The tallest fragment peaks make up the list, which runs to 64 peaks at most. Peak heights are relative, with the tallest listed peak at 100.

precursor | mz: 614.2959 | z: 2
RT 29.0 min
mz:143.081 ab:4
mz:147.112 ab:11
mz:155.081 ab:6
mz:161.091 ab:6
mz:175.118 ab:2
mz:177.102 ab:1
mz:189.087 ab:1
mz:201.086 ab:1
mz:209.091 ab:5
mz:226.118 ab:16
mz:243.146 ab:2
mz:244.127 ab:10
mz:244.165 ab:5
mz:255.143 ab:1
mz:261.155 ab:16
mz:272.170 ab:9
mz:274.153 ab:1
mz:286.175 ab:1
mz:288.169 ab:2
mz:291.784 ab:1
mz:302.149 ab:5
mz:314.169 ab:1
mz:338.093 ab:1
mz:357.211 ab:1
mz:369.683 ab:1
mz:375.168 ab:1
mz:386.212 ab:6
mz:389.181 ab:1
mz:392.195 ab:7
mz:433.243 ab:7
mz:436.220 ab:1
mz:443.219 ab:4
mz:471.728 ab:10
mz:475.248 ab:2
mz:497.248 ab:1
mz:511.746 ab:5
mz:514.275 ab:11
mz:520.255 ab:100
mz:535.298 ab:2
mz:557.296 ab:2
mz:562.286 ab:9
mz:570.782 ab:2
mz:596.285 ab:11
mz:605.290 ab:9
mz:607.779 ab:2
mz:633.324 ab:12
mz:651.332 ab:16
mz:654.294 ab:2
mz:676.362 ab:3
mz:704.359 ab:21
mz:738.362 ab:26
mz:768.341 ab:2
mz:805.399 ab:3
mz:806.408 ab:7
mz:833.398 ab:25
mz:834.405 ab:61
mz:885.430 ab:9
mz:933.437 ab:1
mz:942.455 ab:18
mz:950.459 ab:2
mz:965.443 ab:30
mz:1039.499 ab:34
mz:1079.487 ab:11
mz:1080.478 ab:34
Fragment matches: y9 2+ at 520.255; y9 at 1039.499; y6 at 738.362; y8 at 942.455; y5 at 651.332; y4 at 514.275; y8 2+ at 471.728; y2 at 272.170; y7 at 885.430; precursor-H2O 2+ at 605.290; y3 at 386.212; int. PG at 155.081; a2 at 161.091; y9-NH3 2+ at 511.746; int. PGF at 302.149; y7 2+ at 443.219; y10 2+ at 570.782; y1 at 175.118; int. PGFSHQ at 654.294; y2-NH3 at 255.143; y4-NH3 at 497.248; int. PGFS at 389.181; b2 at 189.087; y6 2+ at 369.683
Best match: STPGFSHQNPR, probability 99%
Backbone bonds with an ion: 10 of 10
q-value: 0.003
Observed mass: 1226.577 Da
Order not shown by the fragments: none

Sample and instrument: The analysed material came from Arabidopsis thaliana. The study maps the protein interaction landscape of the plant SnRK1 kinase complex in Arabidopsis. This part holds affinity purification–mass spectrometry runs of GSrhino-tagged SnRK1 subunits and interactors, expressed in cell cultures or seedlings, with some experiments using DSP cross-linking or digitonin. Digestion of the proteins employed trypsin.